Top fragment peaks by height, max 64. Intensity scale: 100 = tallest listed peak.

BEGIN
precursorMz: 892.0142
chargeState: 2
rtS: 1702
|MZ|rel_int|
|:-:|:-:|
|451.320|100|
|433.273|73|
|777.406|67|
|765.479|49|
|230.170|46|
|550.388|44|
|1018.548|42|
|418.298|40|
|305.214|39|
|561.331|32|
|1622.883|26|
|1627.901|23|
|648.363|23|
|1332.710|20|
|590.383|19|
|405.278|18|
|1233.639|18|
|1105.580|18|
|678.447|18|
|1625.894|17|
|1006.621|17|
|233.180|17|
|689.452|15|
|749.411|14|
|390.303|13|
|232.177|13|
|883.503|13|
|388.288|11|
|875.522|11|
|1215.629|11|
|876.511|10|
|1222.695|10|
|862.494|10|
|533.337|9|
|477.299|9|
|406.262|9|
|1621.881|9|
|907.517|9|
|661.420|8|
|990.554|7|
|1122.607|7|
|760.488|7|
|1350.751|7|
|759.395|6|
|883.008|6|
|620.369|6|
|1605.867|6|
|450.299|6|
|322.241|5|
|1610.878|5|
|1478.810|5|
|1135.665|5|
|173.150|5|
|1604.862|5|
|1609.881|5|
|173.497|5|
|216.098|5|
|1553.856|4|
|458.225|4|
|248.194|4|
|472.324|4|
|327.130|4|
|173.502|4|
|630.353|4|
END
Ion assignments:
y1 451.320
y2 550.388
y3 678.447
y4 765.479
y6 1006.621
y7 1135.665
y8 1222.695
y9 1350.751
b1 433.273
b2 561.331
b3 648.363
b4 777.406
b6 1018.548
b7 1105.580
b8 1233.639
b9 1332.710
y3-NH3 661.420
y5-H2O 875.522
y5-NH3 876.511
b3-H2O 630.353
b4-H2O 759.395
b8-H2O 1215.629
a1 405.278
a2 533.337
a3 620.369
a4 749.411
a6 990.554
precursor-H2O^2 883.008
precursor-NH3^2 883.503
internal QS 216.098
internal QSEL 458.225
cleaved tag 305.214
Candidate: [+304.2071]-QQSELQSQVK[+304.2071] (confident)
Mods: a TMTpro tag on the N-terminus and a TMTpro tag on K10
Chemical formula: C64[13C]14H133N17[15N]4O25
Theoretical neutral mass: 1782.0133 Da
Precursor mass error: +0.3 ppm
Cleavages seen: 8 of 9
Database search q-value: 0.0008
Organism: Rattus norvegicus
Precursor neutral mass: 1782.014 Da
Stretches of unproven order: L5-Q6

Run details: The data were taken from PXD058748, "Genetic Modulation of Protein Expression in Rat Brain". The sample is from Rattus norvegicus. Digestion of the proteins employed trypsin. MS instrument: Orbitrap Fusion | fragmentation: HCD.